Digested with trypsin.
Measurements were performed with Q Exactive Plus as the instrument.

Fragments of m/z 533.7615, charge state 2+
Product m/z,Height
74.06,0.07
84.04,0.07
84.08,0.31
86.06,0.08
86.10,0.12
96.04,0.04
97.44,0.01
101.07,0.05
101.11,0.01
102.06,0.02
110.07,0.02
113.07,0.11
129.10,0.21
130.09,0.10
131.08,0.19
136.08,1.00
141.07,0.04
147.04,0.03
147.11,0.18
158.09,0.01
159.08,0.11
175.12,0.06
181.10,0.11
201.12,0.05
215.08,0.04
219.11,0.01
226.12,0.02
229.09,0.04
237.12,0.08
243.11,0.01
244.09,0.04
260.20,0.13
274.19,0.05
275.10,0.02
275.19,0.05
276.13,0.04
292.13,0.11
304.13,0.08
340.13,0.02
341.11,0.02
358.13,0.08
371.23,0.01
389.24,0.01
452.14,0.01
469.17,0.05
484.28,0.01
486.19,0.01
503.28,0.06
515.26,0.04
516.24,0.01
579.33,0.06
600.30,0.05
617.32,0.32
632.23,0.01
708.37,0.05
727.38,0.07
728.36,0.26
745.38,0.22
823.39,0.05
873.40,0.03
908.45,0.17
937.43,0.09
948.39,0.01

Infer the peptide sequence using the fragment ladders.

Since the precursor at m/z 533.7615 has charge 2+, its neutral mass is 1065.508 Da.

y-ion series, C-terminus onward, starting at 19.018 (water plus a proton):
y1 147.11: +128.09 = K
y2 260.20: +113.09 = L/I
y3 389.24: +129.04 = E
y4 503.28: +114.04 = N
y5 617.32: +114.04 = N
y6 745.38: +128.06 = Q
y7 908.45: +163.07 = Y
The last y ion falls 158.07 short of MH+, which corresponds to possibly A + S, or G + T

Together the steps give {158.07}YQNNELK, with each open stretch written as its mass. L = Leu or Ile.

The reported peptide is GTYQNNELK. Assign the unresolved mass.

GT weighs 158.069, for the gap of 158.07.
The peptide's calculated mass is 1065.509 Da.

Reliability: near certain
Peaks accounted for: Imm-T = 74.06; Imm-E-H2O = 84.04; Imm-K-NH3 = 84.08; Imm-L/I = 86.10; Imm-Q = 101.07; Imm-K = 101.11; Imm-E = 102.06; y1-H2O+ = 129.10; y1-NH3+ = 130.09; a2+ = 131.08; Imm-Y = 136.08; b2-H2O+ = 141.07; y1+ = 147.11; b2+ = 159.08; internal-NN = 229.09; internal-QN = 243.11; internal-NE = 244.09; y2+ = 260.20; internal-YQ = 292.13; b3-H2O+ = 304.13; internal-NNE-H2O = 340.13; internal-NNE = 358.13; y3-H2O+ = 371.23; y3+ = 389.24; internal-QNNE = 486.19; y4+ = 503.28; y5-NH3+ = 600.30; y5+ = 617.32; y6-H2O+ = 727.38; y6-NH3+ = 728.36; y6+ = 745.38; y7+ = 908.45